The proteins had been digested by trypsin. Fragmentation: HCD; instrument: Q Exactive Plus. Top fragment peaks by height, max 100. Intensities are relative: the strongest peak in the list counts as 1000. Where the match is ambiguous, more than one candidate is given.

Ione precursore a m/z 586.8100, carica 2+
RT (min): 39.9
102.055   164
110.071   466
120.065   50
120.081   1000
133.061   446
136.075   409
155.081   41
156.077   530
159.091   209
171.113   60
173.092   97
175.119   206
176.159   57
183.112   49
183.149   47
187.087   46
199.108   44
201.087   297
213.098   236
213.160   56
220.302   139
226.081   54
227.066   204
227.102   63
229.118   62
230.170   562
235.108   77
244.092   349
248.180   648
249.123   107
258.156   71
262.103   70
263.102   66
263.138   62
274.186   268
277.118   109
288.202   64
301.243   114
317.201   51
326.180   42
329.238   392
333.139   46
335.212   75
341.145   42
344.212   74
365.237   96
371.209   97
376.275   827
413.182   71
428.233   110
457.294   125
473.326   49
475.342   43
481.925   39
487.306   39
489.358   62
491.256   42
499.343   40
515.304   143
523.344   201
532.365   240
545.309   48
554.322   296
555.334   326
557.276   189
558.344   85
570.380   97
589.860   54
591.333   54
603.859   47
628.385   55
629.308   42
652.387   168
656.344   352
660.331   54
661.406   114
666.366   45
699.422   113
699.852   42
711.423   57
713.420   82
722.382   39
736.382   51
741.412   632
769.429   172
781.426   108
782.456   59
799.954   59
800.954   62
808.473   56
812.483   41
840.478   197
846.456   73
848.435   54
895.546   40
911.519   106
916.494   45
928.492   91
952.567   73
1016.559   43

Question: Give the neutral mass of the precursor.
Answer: Subtract 1.00728 from the m/z and multiply the result by 2: 1171.605 Da.

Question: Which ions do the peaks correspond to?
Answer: y1 = 133.06 | y2 = 262.10 | y3 = 333.14 | b1 = 329.24 | b3 = 555.33 | b4 = 741.41 | b5 = 840.48 | b6 = 911.52 | y2-18 = 244.09 | a1 = 301.24 | a4 = 713.42 | a5 = 812.48 | Imm-E = 102.06 | Imm-W = 159.09 | cleaved tag = 230.17

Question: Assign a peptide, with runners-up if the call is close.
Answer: (+229.16)-VPEWVAEN
Match probability: 99%